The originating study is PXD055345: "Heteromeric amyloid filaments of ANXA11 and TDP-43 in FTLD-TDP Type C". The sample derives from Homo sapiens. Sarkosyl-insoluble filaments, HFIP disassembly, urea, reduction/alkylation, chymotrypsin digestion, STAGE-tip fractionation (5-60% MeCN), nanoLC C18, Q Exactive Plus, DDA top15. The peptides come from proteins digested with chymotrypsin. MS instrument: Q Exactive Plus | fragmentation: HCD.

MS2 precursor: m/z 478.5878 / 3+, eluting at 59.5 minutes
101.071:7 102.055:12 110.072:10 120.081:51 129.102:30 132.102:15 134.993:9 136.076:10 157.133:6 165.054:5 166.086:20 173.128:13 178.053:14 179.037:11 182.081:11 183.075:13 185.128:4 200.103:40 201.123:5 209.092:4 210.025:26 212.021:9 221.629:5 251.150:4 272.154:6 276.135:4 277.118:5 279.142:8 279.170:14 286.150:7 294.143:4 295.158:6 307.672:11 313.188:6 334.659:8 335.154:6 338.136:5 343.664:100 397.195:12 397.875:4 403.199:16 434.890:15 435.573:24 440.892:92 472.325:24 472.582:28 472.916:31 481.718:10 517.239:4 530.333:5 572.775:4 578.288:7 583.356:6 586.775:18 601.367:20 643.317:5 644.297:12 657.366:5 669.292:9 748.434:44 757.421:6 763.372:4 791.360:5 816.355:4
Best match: ERREDFEARLL - 99%
Theoretical neutral mass: 1432.7423 Da
Backbone bonds with an ion: 8 of 10
Protein: Dedicator of cytokinesis protein 1 (DOCK1, Q14185)
Precursor neutral mass: 1432.742 Da
Peak annotations:
* 132.10 = y1
* 472.33 = y4
* 601.37 = y5
* 748.43 = y6
* 435.57 = y10³⁺
* 286.15 = b2
* 221.63 = b3²⁺
* 343.66 = b5²⁺
* 481.72 = b7²⁺
* 517.24 = b8²⁺
* 583.36 = y5-H2O
* 669.29 = b5-NH3
* 334.66 = b5-H2O²⁺
* 335.15 = b5-NH3²⁺
* 816.36 = b6-NH3
* 586.78 = b9-NH3²⁺
* 643.32 = b10-NH3²⁺
* 102.06 = a1
* 472.58 = precursor-H2O³⁺
* 472.92 = precursor-NH3³⁺
* 277.12 = internal FE
* 120.08 = immonium F